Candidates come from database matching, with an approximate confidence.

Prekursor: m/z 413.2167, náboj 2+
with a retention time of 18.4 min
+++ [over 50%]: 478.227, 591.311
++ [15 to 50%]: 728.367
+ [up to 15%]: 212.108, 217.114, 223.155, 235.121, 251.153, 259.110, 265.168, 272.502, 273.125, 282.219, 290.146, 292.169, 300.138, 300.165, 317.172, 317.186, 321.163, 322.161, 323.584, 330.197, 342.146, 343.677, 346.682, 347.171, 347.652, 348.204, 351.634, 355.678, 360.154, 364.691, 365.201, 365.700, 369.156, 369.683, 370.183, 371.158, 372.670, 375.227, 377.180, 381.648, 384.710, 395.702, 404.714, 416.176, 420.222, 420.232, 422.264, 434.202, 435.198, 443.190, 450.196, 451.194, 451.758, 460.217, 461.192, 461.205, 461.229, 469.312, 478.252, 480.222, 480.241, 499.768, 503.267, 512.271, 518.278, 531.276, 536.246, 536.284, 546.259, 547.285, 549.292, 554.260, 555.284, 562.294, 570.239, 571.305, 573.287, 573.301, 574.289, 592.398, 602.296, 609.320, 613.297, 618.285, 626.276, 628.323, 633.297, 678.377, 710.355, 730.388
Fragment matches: 290.146 is y2 | 377.180 is y3 | 478.227 is y4 | 591.311 is y5 | 728.367 is y6 | 364.691 is y6²⁺ | 235.121 is b2 | 348.204 is b3 | 536.284 is b5 | 360.154 is y3-NH3 | 460.217 is y4-H2O | 461.205 is y4-NH3 | 573.301 is y5-H2O | 574.289 is y5-NH3 | 710.355 is y6-H2O | 330.197 is b3-H2O | 518.278 is b5-H2O | 633.297 is b6-H2O | 223.155 is HI-CO internal | 251.153 is HI internal
Leading candidate: PHITSDR
Confidence in the match: firm
PTMs: none; Mass error: +5.8 ppm; Organism: Homo sapiens; Measured neutral mass: 824.419 Da; Order not shown by the fragments: D6-R7

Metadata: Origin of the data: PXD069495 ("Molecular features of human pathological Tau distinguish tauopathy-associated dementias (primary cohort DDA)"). The sample under study is from Homo sapiens. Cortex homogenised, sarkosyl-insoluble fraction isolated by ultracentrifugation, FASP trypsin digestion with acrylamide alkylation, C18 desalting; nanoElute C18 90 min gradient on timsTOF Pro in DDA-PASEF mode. Conditions of this sample: material: cerebral cortex; clinical group: chronic traumatic encephalopathy; extract: sarkosyl-insoluble fraction. The sample was digested using trypsin. The instrument in this experiment was timsTOF Pro.